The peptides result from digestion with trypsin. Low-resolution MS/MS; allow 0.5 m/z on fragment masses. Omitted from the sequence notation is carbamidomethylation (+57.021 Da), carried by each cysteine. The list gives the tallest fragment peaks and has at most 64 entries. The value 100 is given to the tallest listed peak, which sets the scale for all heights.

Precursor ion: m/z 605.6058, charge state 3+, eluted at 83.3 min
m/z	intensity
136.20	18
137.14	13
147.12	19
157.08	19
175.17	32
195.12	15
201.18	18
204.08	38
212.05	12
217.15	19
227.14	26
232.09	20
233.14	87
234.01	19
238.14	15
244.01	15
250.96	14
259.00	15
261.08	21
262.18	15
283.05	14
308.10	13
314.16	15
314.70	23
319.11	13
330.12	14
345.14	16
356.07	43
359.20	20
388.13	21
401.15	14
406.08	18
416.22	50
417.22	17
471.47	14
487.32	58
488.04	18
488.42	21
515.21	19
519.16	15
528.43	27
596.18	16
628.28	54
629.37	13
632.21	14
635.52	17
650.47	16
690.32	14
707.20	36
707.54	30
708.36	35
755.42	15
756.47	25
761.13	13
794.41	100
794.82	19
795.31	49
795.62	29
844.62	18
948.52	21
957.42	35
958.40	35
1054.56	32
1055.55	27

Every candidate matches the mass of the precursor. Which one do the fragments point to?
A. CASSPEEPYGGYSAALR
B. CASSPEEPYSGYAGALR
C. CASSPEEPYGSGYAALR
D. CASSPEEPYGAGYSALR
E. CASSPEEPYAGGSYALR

B - CASSPEEPYSGYAGALR. Tally of matched b and y ions: 11 for A, 15 for B, 11 for C, 10 for D and 10 for E.

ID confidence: secure, 99%
Matched peaks: 136.20 -> Y immonium, 157.08 -> y1-H2O, 175.17 -> y1, 204.08 -> a2, 232.09 -> b2, 319.11 -> b3, 359.20 -> y3, 388.13 -> b4-H2O, 406.08 -> b4, 416.22 -> y4, 417.22 -> y4 M+1, 487.32 -> y5, 632.21 -> b6, 650.47 -> y6, 690.32 -> y7-NH3, 707.20 -> y7, 755.42 -> b15-H2O++, 761.13 -> b7, 794.41 -> y8, 957.42 -> y9, 1054.56 -> y10, 1055.55 -> y10 M+1